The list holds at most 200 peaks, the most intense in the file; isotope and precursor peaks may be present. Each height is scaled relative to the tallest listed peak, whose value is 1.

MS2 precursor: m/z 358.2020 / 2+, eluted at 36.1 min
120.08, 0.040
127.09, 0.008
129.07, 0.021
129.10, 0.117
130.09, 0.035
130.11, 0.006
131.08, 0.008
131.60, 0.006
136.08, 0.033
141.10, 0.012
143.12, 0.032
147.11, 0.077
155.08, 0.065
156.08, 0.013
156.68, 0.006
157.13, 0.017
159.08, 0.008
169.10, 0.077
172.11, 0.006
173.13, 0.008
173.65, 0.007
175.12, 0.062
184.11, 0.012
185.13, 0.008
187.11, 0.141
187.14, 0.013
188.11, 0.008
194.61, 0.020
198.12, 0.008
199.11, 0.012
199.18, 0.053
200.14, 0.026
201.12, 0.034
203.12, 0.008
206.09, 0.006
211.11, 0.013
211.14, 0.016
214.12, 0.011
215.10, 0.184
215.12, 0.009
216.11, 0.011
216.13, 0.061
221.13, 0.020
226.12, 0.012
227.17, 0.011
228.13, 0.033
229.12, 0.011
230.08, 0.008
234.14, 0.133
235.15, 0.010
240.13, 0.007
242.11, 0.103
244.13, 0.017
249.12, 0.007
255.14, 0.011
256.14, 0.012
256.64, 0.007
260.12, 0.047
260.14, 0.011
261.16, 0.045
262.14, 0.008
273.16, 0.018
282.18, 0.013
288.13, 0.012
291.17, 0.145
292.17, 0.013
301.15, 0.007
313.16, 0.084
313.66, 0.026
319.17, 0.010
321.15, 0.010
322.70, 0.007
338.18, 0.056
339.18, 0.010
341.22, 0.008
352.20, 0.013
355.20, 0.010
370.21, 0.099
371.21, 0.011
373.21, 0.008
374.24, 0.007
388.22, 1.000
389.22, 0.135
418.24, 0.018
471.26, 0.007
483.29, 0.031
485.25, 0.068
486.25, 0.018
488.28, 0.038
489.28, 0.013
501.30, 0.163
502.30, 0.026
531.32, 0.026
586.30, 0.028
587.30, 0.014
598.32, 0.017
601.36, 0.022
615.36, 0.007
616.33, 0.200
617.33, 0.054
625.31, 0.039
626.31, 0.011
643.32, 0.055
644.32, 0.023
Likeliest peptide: VDIPGSK
Match probability: 99%
Modified residues: none | Chemical formula: C31H54N8O11 | Theoretical neutral mass: 714.3912 Da | Matched intensity: 67% | Cleavages seen: 6 of 6
Ions assigned:
  388.22 y4
  616.33 y6
  215.10 b2
  501.30 y5
  291.17 y3
  187.11 a2
  389.22 y4 isotope
  234.14 y2
  129.10 y1-H2O
  242.11 int PGS
  370.21 y4-H2O
  147.11 y1
  155.08 int PG
  216.13 y2-H2O
  617.33 y6 isotope
  130.09 y1-NH3
  201.12 int DI-CO
  483.29 y5-H2O
  502.30 y5 isotope
  194.61 y4++
  273.16 y3-H2O
  598.32 y6-H2O
  211.14 int IP
  292.17 y3 isotope
  229.12 int DI
  371.21 y4-H2O isotope
  216.11 b2 isotope
  355.20 int IPGS
  235.15 y2 isotope
  127.09 int PG-CO
  188.11 a2 isotope
  130.11 y1-H2O isotope

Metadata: Sample origin: Marchantia polymorpha. The enzyme used for digestion was trypsin. Peptides were fragmented with HCD and the spectra were recorded on Orbitrap Exploris 480.